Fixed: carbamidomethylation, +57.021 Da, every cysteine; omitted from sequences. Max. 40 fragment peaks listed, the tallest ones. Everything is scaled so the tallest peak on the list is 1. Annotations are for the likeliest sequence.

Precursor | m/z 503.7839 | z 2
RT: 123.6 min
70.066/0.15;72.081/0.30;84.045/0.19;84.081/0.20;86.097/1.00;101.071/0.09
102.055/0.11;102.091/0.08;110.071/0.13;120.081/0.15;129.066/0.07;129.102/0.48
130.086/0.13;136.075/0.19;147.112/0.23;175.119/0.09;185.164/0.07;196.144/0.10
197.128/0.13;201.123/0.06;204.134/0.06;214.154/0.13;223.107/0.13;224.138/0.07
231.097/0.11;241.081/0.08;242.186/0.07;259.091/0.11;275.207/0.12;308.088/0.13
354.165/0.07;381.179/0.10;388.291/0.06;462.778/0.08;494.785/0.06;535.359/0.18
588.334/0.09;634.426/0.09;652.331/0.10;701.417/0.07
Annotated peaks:
imm(Q-NH3) 84.05
imm(K-NH3) 84.08
imm(L/I) 86.10
a1 101.07
y1-H2O 129.10
y1-NH3 130.09
y1 147.11
a2 214.15
b2-H2O 224.14
y3 381.18
precursor-H2O++ 494.79
y6-CH4SO 588.33
y6 652.33
y7-CH4SO 701.42
Best hit: QLLSAISM[Oxidation]K
Posterior probability: 90%
Modifications: oxidation on M8
Elemental formula: C43H79N11O14S
Calculated mass: 1005.5529 Da
Intensity explained: 50%
Bonds covered: 3 of 8
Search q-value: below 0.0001

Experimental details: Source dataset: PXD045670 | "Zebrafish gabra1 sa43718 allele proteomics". The sample was sourced from Danio rerio. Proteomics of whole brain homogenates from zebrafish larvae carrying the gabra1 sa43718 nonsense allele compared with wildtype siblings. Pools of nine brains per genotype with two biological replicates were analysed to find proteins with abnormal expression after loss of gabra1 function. Sample details: material: whole brain homogenate. The peptides result from digestion with trypsin. Analysis was carried out on Q Exactive.